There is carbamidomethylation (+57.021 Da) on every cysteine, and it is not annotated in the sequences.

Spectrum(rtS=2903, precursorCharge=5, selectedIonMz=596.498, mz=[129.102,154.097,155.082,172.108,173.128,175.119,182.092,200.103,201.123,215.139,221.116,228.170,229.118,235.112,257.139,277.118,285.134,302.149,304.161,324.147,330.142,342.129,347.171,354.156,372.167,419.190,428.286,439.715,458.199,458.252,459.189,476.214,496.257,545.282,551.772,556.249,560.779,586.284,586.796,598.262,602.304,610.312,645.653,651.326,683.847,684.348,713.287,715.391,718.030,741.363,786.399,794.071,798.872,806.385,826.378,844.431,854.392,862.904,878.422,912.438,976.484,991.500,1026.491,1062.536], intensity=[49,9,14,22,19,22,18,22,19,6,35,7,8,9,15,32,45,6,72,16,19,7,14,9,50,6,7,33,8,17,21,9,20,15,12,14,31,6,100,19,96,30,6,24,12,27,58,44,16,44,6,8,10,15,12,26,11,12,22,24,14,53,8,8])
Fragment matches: 175.119: y1, 304.161: y2, 419.190: y3, 556.249: y4, 684.348: y5, 741.363: y6, 878.422: y7, 439.715: y7²⁺, 991.500: y8, 496.257: y8²⁺, 560.779: y9²⁺, 610.312: y10²⁺, 683.847: y11²⁺, 798.872: y13²⁺, 862.904: y14²⁺, 912.438: y15²⁺, 976.484: y16²⁺, 651.326: y16³⁺, 718.030: y18³⁺, 794.071: y20³⁺, 285.134: b2, 372.167: b3, 235.112: b4²⁺, 598.262: b5, 713.287: b6, 826.378: b7, 1026.491: b9, 806.385: b14²⁺, 551.772: y9-H2O²⁺, 854.392: y14-NH3²⁺, 354.156: b3-H2O, 257.139: a2, 173.128: int(TV-CO), 201.123: int(TV), 215.139: int(LT), 228.170: int(VK), 229.118: int(DL), 342.129: int(PED), 428.286: int(TVKV)
Peptide: HFSPEDLTVKVQDDFVEIHGKHN[Deamidated]ER picked at isotope +1
ID confidence: very likely, 90%
Modified residues: deamidation on N23
Molecular formula: C131H197N37O43
Protein's organism: Homo sapiens

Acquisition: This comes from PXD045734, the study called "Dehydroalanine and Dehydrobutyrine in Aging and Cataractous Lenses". The sample is from Homo sapiens. Recorded for this sample: material: lens fiber cells; extract: urea-insoluble fraction; lens region: cortex. The proteins had been digested by trypsin. The mass spectrometer used was Q Exactive, with HCD as the fragmentation method.